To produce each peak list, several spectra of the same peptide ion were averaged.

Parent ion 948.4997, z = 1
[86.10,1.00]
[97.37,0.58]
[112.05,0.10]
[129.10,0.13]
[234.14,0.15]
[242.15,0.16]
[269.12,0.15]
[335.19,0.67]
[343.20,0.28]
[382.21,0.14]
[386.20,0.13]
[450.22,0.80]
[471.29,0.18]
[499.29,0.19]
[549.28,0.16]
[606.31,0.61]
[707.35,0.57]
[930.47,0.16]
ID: GAITGVDTSK
Match probability: 0.99
PTMs: none | Elemental formula: C39H69N11O16 | Theoretical neutral mass: 947.4924 Da | From protein: Uncharacterized lipoprotein YdcL (ydcL, P64451) | Position in protein: 124-133
Marked peaks:
immonium L/I	86.10
y1-H2O	129.10
y2	234.14
b3	242.15
y3	335.19
b4	343.20
b5-H2O	382.21
y4	450.22
a6	471.29
b6	499.29
y5	549.28
y6	606.31
y7	707.35
prec-H2O	930.47

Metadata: The sample derives from Escherichia coli. The data were collected using HCD fragmentation.